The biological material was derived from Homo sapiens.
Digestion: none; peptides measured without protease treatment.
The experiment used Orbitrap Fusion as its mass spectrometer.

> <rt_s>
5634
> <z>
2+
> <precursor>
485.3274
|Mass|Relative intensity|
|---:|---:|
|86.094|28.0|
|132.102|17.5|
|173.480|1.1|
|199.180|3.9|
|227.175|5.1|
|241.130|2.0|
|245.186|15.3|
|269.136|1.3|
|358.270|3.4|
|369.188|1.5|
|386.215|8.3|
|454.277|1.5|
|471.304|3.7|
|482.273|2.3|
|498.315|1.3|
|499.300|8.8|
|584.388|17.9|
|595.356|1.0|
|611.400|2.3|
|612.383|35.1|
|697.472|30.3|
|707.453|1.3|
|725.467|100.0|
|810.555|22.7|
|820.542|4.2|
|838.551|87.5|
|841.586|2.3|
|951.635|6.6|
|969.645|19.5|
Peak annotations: 132.102: y1 | 227.175: y2-H2O | 245.186: y2 | 358.270: y3 | 369.188: b4-NH3 | 386.215: b4 | 471.304: a5 | 482.273: b5-NH3 | 499.300: b5 | 584.388: a6 | 595.356: b6-NH3 | 612.383: b6 | 697.472: a7 | 707.453: b7-H2O | 725.467: b7 | 810.555: a8 | 820.542: b8-H2O | 838.551: b8 | 841.586: y7 | 969.645: prec
ID: GATRLLLLL
Match confidence: low, 55%
Lower-ranked matches: GTARILIIL - low, 40%
More than one peptide fits the precursor and some of the fragments.
Observed mass: 968.640 Da